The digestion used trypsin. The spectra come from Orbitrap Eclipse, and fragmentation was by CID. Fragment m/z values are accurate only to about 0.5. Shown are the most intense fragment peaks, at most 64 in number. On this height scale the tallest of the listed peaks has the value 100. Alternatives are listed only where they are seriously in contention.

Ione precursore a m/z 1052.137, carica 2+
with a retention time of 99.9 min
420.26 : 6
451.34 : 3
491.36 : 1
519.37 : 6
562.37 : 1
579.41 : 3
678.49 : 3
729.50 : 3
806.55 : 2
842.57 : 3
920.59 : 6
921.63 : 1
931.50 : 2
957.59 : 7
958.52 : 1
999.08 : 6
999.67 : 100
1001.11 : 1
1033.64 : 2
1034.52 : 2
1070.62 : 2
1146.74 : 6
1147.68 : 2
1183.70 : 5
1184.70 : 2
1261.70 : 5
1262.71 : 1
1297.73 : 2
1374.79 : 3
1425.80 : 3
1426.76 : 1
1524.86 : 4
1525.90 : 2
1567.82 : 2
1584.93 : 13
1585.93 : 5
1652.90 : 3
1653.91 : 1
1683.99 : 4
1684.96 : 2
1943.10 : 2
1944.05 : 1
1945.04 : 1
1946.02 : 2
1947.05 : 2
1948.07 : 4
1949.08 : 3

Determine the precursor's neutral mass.
Using (m/z − 1.00728) × 2, the mass is 2102.259 Da.

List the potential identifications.
[+304.2071]-DVPIIDLINQVQK[+304.2071]
Posterior probability: 99%
Close rivals: -

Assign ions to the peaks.
b1 (420.26); y1 (451.34); a2 (491.36); b2 (519.37); y2-NH3 (562.37); y2 (579.41); y3 (678.49); b4 (729.50); y4 (806.55); b5 (842.57); y5 (920.59); y5 M+1 (921.63); b6 (957.59); b6 M+1 (958.52); y6 (1033.64); y6 M+1 (1034.52); b7 (1070.62); y7 (1146.74); y7 M+1 (1147.68); b8 (1183.70); b8 M+1 (1184.70); y8 (1261.70); y8 M+1 (1262.71); b9 (1297.73); y9 (1374.79); b10 (1425.80); b10 M+1 (1426.76); b11 (1524.86); b11 M+1 (1525.90); y11 (1584.93); y11 M+1 (1585.93); b12 (1652.90); b12 M+1 (1653.91); y12 (1683.99); y12 M+1 (1684.96)

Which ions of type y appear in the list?
y1, y2, y3, y4, y5, y6, y7, y8, y9, y11 and y12.

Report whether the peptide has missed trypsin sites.
No missed cleavages.

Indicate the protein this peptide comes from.
2',3'-cyclic-nucleotide 2'-phosphodiesterase (KY5_1974, A0A291Q5V7), residues 391 to 403.

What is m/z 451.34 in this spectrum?
m/z 451.34 is y1: the last residue (K), charge 1+.